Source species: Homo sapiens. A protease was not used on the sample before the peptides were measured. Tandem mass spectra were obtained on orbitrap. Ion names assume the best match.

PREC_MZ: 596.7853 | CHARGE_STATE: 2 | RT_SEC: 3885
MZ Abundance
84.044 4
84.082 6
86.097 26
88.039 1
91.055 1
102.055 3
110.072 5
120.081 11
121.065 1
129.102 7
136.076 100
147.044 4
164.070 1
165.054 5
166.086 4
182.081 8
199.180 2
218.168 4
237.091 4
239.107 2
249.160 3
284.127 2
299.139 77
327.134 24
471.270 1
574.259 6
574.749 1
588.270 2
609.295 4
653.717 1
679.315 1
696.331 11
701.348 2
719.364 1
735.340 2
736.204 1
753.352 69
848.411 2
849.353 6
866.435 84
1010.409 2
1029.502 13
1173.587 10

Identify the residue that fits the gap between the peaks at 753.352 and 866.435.
Observed 113.083, residue mass 113.084, matched to leucine or isoleucine (L/I).

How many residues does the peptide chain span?
10 amino acid residues.

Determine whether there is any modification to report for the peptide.
Negative.

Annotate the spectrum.
136.076 = immonium Y, 866.435 = y8, 299.139 = a2, 753.352 = y7, 86.097 = immonium L/I, 327.134 = b2, 1029.502 = y9, 120.081 = immonium F, 696.331 = y6, 84.044 = immonium E-H2O, 609.295 = y5, 166.086 = y1, 102.055 = immonium E, 735.340 = y7-H2O, 588.270 = parent-NH3++

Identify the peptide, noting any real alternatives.
  YYLGSGRETF | 99%

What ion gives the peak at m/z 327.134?
It is b2 at m/z 327.134: the first 2 residues (YY), charge 1+.

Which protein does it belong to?
Xyloside xylosyltransferase 1 (XXYLT1, Q8NBI6), residues 39 to 48.

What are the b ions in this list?
b2.

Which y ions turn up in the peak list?
y1, y5, y6, y7, y8 and y9.